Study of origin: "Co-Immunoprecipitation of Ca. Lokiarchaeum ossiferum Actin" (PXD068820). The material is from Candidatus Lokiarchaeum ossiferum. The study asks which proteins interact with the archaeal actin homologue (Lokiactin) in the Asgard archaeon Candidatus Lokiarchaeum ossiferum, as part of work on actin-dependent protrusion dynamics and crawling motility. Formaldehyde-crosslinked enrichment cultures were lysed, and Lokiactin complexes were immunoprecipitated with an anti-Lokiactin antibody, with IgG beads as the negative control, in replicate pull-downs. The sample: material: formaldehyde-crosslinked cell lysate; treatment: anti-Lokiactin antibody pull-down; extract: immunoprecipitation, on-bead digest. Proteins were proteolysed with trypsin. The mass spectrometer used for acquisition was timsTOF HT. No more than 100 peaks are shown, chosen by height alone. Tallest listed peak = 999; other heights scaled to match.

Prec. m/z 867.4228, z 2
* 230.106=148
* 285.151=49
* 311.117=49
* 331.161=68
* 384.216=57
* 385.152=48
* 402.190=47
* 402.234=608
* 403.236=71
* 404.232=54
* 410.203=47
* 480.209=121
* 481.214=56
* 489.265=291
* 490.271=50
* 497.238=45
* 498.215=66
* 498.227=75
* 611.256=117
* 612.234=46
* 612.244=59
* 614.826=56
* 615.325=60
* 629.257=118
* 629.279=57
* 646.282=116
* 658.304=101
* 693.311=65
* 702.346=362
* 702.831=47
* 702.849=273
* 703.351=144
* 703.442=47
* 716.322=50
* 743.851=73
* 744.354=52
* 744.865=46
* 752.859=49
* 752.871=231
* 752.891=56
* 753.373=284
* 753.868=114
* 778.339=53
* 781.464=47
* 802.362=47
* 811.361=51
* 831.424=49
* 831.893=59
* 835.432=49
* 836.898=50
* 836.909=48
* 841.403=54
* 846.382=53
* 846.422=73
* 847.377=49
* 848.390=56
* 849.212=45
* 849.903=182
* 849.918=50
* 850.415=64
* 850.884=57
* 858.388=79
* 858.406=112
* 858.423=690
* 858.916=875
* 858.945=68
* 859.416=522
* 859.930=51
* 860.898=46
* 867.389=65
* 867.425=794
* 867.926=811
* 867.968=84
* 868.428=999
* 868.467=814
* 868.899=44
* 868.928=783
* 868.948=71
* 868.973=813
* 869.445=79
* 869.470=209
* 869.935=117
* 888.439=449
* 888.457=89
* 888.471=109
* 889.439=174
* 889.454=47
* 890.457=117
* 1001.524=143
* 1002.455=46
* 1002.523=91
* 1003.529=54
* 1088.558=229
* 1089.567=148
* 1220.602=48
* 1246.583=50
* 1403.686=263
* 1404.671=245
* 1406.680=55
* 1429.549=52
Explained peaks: 331.161 = b3; 402.234 = y4; 403.236 = y4 13C; 410.203 = b4-18; 489.265 = y5; 490.271 = y5 13C; 497.238 = b5-18; 498.215 = b5-17; 629.257 = b6-17; 646.282 = b6; 702.346 = y14^2; 702.849 = y14^2 13C; 703.351 = y14^2 13C2; 743.851 = y15-18^2; 744.354 = y15-18^2 13C; 752.871 = y15^2; 753.373 = y15^2 13C; 753.868 = y15^2 13C2; 831.424 = y8; 858.423 = precursor-18^2; 858.916 = precursor-17^2; 859.416 = precursor-17^2 13C; 867.425 = precursor^2; 867.926 = precursor^2 13C; 868.428 = precursor^2 13C2; 868.928 = precursor^2 13C3; 888.439 = y9; 889.439 = y9 13C; 1001.524 = y10; 1002.523 = y10 13C; 1003.529 = y10 13C2; 1088.558 = y11; 1089.567 = y11 13C; 1403.686 = y14
Best candidate: QTTPSMSIGDNISPASK
Reliability: 99%
Modified residues: none
Formula: C71H120N20O28S
Error: +0.5 ppm
Intensity explained: 62%
Cleavages seen: 8 of 16
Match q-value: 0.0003
Source protein: Transcription regulator TrmB N-terminal domain-containing protein (NEF87_000855, A0ABY6HMF9)
Location: 754-770
Organism: Candidatus Lokiarchaeum
Residues whose order the peaks leave open: Q1-T2, P4-M6, D10-I12, P14-K17